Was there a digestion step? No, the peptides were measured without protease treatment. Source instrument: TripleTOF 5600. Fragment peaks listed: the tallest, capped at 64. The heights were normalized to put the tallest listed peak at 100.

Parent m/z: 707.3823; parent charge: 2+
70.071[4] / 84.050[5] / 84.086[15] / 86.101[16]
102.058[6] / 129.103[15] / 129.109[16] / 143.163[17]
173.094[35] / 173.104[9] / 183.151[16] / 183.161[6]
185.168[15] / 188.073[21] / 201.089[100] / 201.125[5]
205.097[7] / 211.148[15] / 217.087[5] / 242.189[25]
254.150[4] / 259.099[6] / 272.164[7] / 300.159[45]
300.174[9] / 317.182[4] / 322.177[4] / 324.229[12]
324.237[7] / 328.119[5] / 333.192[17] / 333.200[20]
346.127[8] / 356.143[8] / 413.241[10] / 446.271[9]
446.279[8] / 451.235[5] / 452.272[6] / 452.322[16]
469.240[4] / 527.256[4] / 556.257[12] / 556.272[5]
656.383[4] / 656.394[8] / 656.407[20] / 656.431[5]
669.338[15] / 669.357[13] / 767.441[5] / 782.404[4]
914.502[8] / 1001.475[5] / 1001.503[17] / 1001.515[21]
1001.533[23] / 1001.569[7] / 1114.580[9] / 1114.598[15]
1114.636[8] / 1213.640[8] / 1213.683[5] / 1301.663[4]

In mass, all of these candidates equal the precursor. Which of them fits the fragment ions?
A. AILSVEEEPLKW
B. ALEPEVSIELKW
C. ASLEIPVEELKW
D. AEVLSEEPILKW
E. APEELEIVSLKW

Candidate D: AEVLSEEPILKW. Looking at matched b and y ions, we get 3 for A, 3 for B, 4 for C, 11 for D and 4 for E.

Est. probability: 99%
Peak labels: 173.09 = a2; 201.09 = b2; 205.10 = y1; 272.16 = a3; 300.16 = b3; 324.23 = PIL internal; 333.19 = y2; 346.13 = SEE internal; 413.24 = b4; 446.28 = y3; 452.32 = PILK internal; 656.41 = y5; 767.44 = y6-H2O; 914.50 = y7; 1001.53 = y8; 1114.60 = y9; 1213.68 = y10